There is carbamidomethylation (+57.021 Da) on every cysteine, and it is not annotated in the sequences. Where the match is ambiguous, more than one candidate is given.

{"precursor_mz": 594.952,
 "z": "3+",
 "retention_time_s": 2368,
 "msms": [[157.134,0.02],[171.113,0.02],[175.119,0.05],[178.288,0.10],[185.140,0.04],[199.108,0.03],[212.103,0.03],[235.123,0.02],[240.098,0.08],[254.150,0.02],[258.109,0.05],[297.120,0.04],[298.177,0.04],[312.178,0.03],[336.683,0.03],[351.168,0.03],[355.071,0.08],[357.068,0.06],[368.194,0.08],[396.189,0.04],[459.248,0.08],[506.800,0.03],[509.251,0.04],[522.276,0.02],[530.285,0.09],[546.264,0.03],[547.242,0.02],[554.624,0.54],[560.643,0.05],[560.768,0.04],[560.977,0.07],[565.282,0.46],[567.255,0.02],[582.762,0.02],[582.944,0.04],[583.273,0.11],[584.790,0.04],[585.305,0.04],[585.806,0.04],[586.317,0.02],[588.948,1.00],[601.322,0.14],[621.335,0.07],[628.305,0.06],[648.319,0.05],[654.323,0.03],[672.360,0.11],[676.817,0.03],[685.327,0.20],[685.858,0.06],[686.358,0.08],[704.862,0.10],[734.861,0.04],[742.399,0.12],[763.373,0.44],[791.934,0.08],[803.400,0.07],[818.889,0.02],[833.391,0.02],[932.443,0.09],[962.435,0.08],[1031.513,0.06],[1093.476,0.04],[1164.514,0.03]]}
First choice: EQGVNSHVEMAAAFHR
ID confidence: very strong
Modified residues: none; Chemical formula: C75H115N25O24S; Theoretical neutral mass: 1781.8268 Da; Matched intensity: 53%; Cleavages seen: 14 of 15; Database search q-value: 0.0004; Precursor neutral mass: 1781.834 Da
Fragment assignments: parent-18(3+) = 588.948, y14(2+) = 763.373, y12(2+) = 685.327, y5 = 601.322, y6 = 672.360, y4 = 530.285, y8 = 932.443, b2-18 = 240.098, y3 = 459.248, b9-18 = 962.435, y7 = 803.400, y11(2+) = 628.305, y9 = 1031.513, b2 = 258.109, y1 = 175.119, b3-18 = 297.120, y10(2+) = 584.790, y13(2+) = 734.861, b4-18 = 396.189, b10-18 = 1093.476, y14(3+) = 509.251, b11-18 = 1164.514, y6(2+) = 336.683, y12-17(2+) = 676.817, y2 = 312.178, b11-18(2+) = 582.762, y15-17(2+) = 818.889, b8-18 = 833.391, b10-18(2+) = 547.242

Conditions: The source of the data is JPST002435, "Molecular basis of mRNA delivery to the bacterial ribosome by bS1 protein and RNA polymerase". The sample was obtained from Escherichia coli. Sample conditions: fraction: peptide SEC fraction 11. Proteolytic enzyme: trypsin. MS2 spectra: HCD, acquired on Orbitrap Fusion Lumos.